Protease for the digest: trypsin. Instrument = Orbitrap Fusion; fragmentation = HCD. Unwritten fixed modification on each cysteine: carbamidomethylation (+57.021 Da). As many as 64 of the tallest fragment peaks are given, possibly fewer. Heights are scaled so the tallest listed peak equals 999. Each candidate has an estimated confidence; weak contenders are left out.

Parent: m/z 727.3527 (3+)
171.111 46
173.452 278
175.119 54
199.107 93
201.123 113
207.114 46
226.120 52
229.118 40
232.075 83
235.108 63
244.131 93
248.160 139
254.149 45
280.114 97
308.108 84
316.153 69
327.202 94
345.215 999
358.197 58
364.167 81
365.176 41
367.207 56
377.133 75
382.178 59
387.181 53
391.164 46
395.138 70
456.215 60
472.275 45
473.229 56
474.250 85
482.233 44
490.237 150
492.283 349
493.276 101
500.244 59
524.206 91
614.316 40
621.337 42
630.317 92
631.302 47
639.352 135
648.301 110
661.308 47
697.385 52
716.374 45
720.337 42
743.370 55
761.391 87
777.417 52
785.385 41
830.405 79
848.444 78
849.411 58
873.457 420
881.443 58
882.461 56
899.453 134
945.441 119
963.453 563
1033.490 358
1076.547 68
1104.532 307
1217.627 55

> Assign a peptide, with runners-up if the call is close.
1. DKM[Oxidation]VGTLSDIACFSFFPTK [very high, 99%]

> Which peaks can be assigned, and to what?
m/z 345.22: y3
m/z 963.45: b9
m/z 873.46: y7
m/z 1033.49: y8
m/z 492.28: y4
m/z 1104.53: y9
m/z 490.24: b4
m/z 248.16: y2
m/z 639.35: y5
m/z 899.45: b9-64
m/z 945.44: b9-18
m/z 201.12: internal-LS
m/z 648.30: b6
m/z 280.11: internal-CF-28
m/z 327.20: y3-18
m/z 244.13: b2
m/z 199.11: internal-PT
m/z 761.39: b7
m/z 308.11: internal-CF
m/z 232.08: internal-AC
m/z 364.17: internal-FSF-18
m/z 830.41: b8-18
m/z 316.15: internal-LSD
m/z 1076.55: b10
m/z 235.11: internal-FS
m/z 382.18: internal-FSF
m/z 473.23: b9-18^2
m/z 1217.63: y10
m/z 743.37: b7-18
m/z 226.12: b2-18
m/z 207.11: internal-FS-28
m/z 391.16: b3
m/z 482.23: b9^2
m/z 621.34: y5-18
m/z 229.12: internal-DI

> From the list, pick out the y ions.
y2, y3, y4, y5, y7, y8, y9 and y10.

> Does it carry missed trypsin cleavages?
1, namely after K2.

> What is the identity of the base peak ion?
Ion: y3. m/z: 345.215. Corresponds to the last 3 residues (PTK), charge 1+.